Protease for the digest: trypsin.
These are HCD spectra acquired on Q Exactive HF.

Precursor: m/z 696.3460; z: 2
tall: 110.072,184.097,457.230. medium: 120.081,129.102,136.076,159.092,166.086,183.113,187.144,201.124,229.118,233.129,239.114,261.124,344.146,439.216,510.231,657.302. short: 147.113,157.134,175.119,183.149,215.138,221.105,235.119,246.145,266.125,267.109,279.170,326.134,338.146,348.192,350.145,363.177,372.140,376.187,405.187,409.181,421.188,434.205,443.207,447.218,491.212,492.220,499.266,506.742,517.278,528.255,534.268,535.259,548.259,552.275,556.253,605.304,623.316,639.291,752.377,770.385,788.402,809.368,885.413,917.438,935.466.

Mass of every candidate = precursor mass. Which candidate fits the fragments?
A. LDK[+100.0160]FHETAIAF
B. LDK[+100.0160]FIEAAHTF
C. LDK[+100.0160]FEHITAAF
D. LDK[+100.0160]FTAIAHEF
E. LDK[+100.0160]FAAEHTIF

LDK[+100.0160]FAAEHTIF, listed as E. Per candidate, the matched b and y ions number 5 for A, 5 for B, 5 for C, 5 for D and 8 for E.

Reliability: highly likely
What each peak is: 110.072 [immonium H]; 120.081 [immonium F]; 166.086 [y1]; 201.124 [a2]; 229.118 [b2]; 279.170 [y2]; 338.146 [internal AEH]; 409.181 [internal AAEH]; 439.216 [b3-18]; 457.230 [b3]; 491.212 [internal DK[+100.0160]F]; 499.266 [y4-18]; 506.742 [b8^2]; 517.278 [y4]; 548.259 [b9-18^2]; 770.385 [y7-18]; 788.402 [y7]; 935.466 [y8]